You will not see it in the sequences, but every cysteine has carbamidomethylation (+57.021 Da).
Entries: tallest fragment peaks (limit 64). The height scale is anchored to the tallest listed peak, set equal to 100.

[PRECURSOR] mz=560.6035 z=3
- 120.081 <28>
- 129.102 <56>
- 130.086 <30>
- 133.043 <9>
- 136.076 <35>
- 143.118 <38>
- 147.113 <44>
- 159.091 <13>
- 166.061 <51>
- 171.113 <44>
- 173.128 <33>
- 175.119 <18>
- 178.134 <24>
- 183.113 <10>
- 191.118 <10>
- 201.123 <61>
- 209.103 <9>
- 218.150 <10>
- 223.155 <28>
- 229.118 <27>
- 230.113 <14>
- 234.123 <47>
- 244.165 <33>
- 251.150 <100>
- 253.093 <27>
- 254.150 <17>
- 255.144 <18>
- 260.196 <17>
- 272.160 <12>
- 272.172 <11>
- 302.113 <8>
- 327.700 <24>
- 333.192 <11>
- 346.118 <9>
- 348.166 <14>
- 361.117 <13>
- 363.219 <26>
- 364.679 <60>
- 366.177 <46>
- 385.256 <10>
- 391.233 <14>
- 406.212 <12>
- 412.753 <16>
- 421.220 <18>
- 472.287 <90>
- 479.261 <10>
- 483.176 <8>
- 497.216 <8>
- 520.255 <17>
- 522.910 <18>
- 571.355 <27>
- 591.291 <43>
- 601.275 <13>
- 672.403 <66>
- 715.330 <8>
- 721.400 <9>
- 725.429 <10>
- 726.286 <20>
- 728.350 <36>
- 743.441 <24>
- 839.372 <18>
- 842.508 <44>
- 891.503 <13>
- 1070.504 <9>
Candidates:
* LHDIMNDIHANCVK, 0.99
Precursor mass error: -1.9 ppm
Cleavages seen: 11 of 13
Order not shown by the fragments: N6-D7, C12-V13
Peak assignments: 251.150 = b2, 364.679 = y6^2+, 129.102 = y1-H2O, 366.177 = b3, 147.113 = y1, 591.291 = y5, 728.350 = y6, 130.086 = y1-NH3, 223.155 = a2, 839.372 = b7, 522.910 = y13^3+, 421.220 = y7^2+, 520.255 = y4, 348.166 = b3-H2O, 601.275 = y10^2+, 361.117 = internal MND, 406.212 = y3, 479.261 = b4, 346.118 = internal ANC, 133.043 = immonium C(cam), 1070.504 = y9, 497.216 = internal HDIM, 715.330 = y12^2+, 483.176 = internal HANC

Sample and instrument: Enzyme used for proteolysis: trypsin. For these measurements the instrument was Q Exactive and fragmentation was done by HCD.